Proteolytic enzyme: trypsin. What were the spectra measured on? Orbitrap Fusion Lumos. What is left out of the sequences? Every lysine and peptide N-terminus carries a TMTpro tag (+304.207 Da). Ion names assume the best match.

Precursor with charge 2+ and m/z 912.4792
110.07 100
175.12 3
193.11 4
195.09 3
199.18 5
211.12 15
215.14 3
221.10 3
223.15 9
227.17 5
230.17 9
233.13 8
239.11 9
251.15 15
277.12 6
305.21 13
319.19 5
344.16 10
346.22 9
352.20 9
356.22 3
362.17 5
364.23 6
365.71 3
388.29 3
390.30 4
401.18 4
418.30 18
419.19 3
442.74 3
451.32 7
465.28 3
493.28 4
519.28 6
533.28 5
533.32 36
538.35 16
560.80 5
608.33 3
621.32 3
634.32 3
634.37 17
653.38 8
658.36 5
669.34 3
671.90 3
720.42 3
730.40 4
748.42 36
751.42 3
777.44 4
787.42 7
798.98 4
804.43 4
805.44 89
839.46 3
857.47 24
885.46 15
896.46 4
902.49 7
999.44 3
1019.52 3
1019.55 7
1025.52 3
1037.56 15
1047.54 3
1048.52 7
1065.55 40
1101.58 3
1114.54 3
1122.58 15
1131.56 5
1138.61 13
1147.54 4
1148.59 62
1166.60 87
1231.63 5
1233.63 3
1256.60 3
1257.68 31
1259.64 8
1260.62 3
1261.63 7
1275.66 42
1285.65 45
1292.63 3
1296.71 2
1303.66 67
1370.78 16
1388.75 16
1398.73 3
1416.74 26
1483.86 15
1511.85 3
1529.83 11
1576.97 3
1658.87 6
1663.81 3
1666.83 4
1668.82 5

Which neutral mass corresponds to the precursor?
The neutral mass is 1822.944 Da, from (m/z − 1.00728) × 2.

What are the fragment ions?
658.36 (y5+), 1019.52 (y8+), 418.30 (b1+), 533.32 (b2+), 634.37 (b3+), 748.42 (b4+), 805.44 (b5+), 902.49 (b6+), 1065.55 (b7+), 1166.60 (b8+), 1303.66 (b9+), 1416.74 (b10+), 1529.83 (b11+), 1658.87 (b12+), 277.12 (y2-H2O+), 730.40 (b4-H2O+), 787.42 (b5-H2O+), 885.46 (b6-NH3+), 1047.54 (b7-H2O+), 1048.52 (b7-NH3+), 1148.59 (b8-H2O+), 1285.65 (b9-H2O+), 1398.73 (b10-H2O+), 390.30 (a1+), 720.42 (a4+), 777.44 (a5+), 1037.56 (a7+), 1138.61 (a8+), 1275.66 (a9+), 1388.75 (a10+), 199.18 (int(LI-CO)), 211.12 (int(TH-CO)), 221.10 (int(TH-H2O)), 223.15 (int(HL-CO)), 227.17 (int(LI)), 239.11 (int(TH)), 251.15 (int(HL)), 344.16 (int(PYT-H2O)), 352.20 (int(THL)), 356.22 (int(LIE)), 362.17 (int(PYT)), 364.23 (int(HLI)), 419.19 (int(GPYT)), 465.28 (int(THLI)), 493.28 (int(HLIE)), 110.07 (immonium H), 305.21 (whole tag)

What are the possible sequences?
LDTNGPYTHLIEF
Probability: 99%